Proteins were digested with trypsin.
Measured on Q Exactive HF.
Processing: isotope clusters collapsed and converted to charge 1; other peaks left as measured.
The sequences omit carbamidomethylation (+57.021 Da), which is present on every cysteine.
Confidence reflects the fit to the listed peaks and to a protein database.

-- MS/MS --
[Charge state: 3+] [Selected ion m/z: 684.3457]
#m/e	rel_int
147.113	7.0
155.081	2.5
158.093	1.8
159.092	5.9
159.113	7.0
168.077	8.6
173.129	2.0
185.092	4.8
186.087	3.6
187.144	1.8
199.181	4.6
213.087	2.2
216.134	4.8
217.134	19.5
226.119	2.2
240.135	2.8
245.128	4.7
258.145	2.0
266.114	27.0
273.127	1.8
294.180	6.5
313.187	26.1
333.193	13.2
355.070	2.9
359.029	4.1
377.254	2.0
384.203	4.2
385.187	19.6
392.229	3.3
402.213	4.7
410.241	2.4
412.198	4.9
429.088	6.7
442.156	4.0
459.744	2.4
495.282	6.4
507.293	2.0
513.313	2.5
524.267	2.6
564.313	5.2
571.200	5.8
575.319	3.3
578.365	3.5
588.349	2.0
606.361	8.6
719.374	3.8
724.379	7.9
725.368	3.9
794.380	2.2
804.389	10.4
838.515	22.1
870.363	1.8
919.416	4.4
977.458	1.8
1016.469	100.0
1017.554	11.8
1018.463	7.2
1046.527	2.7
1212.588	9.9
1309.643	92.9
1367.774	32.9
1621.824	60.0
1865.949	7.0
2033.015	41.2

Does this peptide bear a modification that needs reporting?
No modifications to list.

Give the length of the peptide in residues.
It contains 18 residues.

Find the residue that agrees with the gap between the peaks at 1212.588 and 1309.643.
Peak-to-peak difference 97.055; matches proline (P), residue mass 97.053.

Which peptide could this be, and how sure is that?
QGPFPSKPPVPDNDEIWK, almost certain

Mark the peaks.
- y1 +K, 147.113
- y2 +W, 333.193
- y4 +EI, 575.319
- y6 +ND, 804.389
- y7 +D, 919.416
- y8 +P, 1016.469
- y10 +PV, 1212.588
- y11 +P, 1309.643
- y12++ +K, 719.374
- y14 +PS, 1621.824
- y16 +PF, 1865.949
- b2 +QG, 186.087
- b2-H2O, 168.077
- b3-NH3, 266.114
- b4-H2O, 412.198
- b7-H2O, 724.379
- b7-NH3, 725.368
- b9-H2O++, 459.744
- b10-H2O, 1017.554
- b15-H2O++, 794.380
- a2, 158.093
- internal GP, 155.081
- internal PS, 185.092
- internal PD, 213.087
- internal SK, 216.134
- internal PF-CO, 217.134
- internal PF, 245.128
- internal PPV, 294.180
- internal PSK, 313.187
- internal PSKP, 410.241
- internal PDND, 442.156
- internal PSKPP, 507.293
- internal PDNDE, 571.200
- internal PSKPPV, 606.361
- imm. W, 159.092

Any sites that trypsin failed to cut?
There are none.

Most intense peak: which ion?
m/z 1016.469: y8, the last 8 residues (PDNDEIWK), charge 1+.

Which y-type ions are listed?
y1, y2, y4, y6, y7, y8, y10, y11, y12, y14 and y16.